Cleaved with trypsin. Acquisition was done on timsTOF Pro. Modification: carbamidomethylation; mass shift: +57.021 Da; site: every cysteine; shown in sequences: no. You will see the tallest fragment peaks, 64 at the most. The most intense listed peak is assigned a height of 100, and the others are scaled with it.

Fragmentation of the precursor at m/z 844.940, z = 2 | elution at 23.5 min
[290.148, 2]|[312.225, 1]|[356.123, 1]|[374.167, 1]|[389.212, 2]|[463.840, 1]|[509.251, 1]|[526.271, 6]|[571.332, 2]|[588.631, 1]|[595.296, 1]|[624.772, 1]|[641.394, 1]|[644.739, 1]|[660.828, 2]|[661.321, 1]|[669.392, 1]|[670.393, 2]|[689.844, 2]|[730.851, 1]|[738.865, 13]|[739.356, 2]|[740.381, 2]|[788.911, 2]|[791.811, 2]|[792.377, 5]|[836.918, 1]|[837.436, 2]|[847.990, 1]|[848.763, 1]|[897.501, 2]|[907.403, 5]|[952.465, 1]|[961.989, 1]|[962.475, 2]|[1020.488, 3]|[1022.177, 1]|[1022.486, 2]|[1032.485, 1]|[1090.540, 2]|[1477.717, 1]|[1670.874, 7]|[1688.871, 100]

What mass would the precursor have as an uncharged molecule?
Result 1687.865 Da; calc: (m/z − 1.00728) × 2.

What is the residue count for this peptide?
It contains 15 residues.

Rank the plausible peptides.
IVVGSNVIDHEHVDR (confidence 99%)

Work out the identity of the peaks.
y2 = 290.148, b3 = 312.225, y3 = 389.212, y4-NH3 = 509.251, y4 = 526.271, y11++ = 660.828, b7 = 669.392, y13++ = 738.865, y6 = 792.377, b9 = 897.501, y7 = 907.403, y8 = 1020.488, precursor = 1688.871

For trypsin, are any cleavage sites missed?
Zero missed sites.

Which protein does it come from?
NTF2 superfamily protein (CCNA_02028, A0A0H3C8T1), residues 69 to 83.